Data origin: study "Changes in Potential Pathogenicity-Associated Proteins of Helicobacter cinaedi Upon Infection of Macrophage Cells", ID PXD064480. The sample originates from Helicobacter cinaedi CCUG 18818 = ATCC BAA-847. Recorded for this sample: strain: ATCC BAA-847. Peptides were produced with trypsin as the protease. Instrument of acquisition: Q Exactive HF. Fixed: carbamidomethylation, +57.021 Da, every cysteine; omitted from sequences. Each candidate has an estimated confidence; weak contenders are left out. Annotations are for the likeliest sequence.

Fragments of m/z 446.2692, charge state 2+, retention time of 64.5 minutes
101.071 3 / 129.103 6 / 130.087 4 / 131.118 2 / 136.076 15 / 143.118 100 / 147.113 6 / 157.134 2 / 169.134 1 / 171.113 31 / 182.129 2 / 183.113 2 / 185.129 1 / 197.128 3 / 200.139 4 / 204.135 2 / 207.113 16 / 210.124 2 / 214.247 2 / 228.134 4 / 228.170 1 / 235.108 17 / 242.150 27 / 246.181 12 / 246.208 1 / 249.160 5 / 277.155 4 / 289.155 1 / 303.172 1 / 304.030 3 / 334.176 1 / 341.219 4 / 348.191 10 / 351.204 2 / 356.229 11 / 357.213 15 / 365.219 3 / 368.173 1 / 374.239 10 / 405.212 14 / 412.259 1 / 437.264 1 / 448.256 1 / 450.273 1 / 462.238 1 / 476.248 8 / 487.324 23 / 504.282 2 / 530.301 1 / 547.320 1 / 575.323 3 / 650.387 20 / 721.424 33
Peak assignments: y1 +K = 147.113, y2 +V = 246.181, y3 +Q = 374.239, y4 +I = 487.324, y5 +Y = 650.387, y6 +A = 721.424, b2 +GL = 171.113, b3 +A = 242.150, b4 +Y = 405.212, y1-H2O = 129.103, y1-NH3 = 130.087, y2-H2O = 228.170, y3-H2O = 356.229, y3-NH3 = 357.213, a2 = 143.118, p-H2O++ = 437.264, int LA-CO = 157.134, int LA = 185.129, int QV-CO = 200.139, int AY-CO = 207.113, int QV = 228.134, int AY = 235.108, int YI-CO = 249.160, int YI = 277.155, int IQV = 341.219, int LAY = 348.191, int AYIQ = 476.248, int YIQV = 504.282, Imm-Q = 101.071, Imm-Y = 136.076
Sequences that fit:
* GLAYIQVK 0.99
Modifications: none
Precursor error: +1.4 ppm
Share of listed intensity explained: 91%
Backbone bonds with an ion: 6 of 7
Source protein: Aspartate--tRNA(Asp/Asn) ligase (aspS, A0AAI8MMG7)
Position in protein: 351-358
Taxon: Helicobacter cinaedi
Precursor neutral mass: 890.524 Da
Stretches of unproven order: G1-L2